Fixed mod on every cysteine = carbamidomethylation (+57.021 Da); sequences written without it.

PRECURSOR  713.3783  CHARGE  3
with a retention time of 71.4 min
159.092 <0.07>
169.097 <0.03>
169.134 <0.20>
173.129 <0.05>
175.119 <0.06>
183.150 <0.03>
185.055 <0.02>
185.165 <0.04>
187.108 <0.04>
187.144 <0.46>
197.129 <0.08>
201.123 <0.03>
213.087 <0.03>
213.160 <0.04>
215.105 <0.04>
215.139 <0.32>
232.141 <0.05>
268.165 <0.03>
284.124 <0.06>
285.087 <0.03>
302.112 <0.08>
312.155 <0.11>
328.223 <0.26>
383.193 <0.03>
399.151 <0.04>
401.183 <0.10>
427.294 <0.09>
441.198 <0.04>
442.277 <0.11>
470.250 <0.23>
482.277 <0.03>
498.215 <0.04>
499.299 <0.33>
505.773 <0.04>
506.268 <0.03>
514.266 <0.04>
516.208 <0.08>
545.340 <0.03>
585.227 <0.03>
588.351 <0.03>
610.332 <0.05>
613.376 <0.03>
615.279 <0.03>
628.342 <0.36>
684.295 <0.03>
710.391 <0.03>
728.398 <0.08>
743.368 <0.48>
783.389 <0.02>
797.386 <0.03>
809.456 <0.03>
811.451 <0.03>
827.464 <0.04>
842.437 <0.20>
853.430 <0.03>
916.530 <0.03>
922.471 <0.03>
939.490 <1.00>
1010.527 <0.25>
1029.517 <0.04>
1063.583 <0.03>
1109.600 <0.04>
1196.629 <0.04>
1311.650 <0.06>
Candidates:
* TILVWDVDSVAPVDEGPIGR (confidence 99%)
Formula: C96H152N24O31
Calculated monoisotopic mass: 2137.1055 Da
Matched intensity: 88%
Order not shown by the fragments: T1-I2, P17-I18
Assigned peaks:
175.119 y1
232.141 y2
442.277 y4
499.299 y5
628.342 y6
743.368 y7
842.437 y8
939.490 y9
470.250 y9^2
1010.527 y10
505.773 y10^2
1109.600 y11
1196.629 y12
1311.650 y13
215.139 b2
328.223 b3
427.294 b4
613.376 b5
728.398 b6
827.464 b7
1029.517 b9
482.277 y5-NH3
610.332 y6-H2O
922.471 y9-NH3
197.129 b2-H2O
710.391 b6-H2O
809.456 b7-H2O
187.144 a2
169.097 AP internal
185.165 LV-CO internal
187.108 SV internal
213.160 LV internal
215.105 DV internal
268.165 VAP internal
284.124 EGP internal
302.112 WD internal
312.155 PVD internal
383.193 APVD internal
399.151 DEGP internal
401.183 VWD internal
441.198 PVDE internal
514.266 LVWD internal
516.208 WDVD internal
159.092 W immonium

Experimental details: The protease used was trypsin. Fragment ions were generated by HCD.